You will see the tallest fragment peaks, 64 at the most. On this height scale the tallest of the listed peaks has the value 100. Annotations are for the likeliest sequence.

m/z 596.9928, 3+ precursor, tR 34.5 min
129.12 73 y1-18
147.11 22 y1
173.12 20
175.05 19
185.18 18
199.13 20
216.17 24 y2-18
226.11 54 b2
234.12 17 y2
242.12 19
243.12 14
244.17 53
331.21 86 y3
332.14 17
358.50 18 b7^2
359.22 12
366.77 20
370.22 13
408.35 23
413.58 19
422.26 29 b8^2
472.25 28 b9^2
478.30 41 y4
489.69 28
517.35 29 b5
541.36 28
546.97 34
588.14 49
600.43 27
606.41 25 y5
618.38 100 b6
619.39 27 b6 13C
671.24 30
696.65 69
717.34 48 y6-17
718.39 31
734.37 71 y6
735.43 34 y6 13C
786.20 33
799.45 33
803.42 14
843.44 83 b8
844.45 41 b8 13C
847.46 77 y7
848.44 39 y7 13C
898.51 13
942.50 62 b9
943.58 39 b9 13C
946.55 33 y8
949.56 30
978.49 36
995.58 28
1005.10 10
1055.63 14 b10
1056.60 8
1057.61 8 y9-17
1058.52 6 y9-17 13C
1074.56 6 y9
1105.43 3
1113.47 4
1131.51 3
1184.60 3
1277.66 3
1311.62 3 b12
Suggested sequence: KPAGYTPQVIQQFPSK
Conf.: almost certain, 99%
Mods: none
Elemental formula: C83H129N21O23
Precursor mass error: -0.3 ppm
Cleavages seen: 12 of 15
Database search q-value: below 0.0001
Protein: DENN domain-containing protein 2C (Dennd2c, Q6P9P8)
Organism: Mus musculus
Observed mass: 1787.957 Da

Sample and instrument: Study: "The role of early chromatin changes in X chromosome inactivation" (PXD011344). Species: Mus musculus. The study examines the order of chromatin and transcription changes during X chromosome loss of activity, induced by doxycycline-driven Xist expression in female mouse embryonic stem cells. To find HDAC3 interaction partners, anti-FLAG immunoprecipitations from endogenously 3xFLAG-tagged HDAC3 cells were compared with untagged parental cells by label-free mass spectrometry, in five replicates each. Sample details: strain: TX1072 female embryonic stem cell line or derived clone; material: embryonic stem cell nuclear extract; extract: anti-FLAG immunoprecipitation, on-bead digest. Peptides were generated by digestion with trypsin. Fragmentation: HCD; instrument: Orbitrap Fusion. The fragment scans are low resolution (about ±0.5 m/z).